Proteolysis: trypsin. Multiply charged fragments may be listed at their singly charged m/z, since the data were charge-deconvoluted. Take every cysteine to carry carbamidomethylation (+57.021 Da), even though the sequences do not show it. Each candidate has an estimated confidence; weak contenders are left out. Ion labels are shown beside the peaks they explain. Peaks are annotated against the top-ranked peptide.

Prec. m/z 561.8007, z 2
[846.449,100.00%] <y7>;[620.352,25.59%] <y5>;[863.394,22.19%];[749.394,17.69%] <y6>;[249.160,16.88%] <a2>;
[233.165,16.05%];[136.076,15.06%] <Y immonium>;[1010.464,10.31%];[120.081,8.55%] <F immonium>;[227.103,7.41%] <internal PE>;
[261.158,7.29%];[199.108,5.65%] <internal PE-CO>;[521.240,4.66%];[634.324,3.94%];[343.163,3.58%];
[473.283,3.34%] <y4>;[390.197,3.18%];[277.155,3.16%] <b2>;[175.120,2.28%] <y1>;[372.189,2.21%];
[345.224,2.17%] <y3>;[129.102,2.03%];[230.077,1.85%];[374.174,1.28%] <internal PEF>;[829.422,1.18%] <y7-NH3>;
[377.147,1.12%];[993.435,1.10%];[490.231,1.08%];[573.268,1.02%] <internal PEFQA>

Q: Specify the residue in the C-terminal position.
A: Arginine, R.

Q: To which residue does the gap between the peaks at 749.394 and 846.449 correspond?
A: Spacing 97.055 -> proline (P), residue mass 97.053.

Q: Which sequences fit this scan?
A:
1. YLPEFQAVR	almost certain, 99%

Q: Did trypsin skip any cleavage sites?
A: Count: 0.

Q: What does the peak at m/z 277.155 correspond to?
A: m/z 277.155 is b2: the first 2 residues (YL), charge 1+.

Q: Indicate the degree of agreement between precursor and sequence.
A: Referenced to the computed m/z of 561.8007, the error is -0.1 ppm.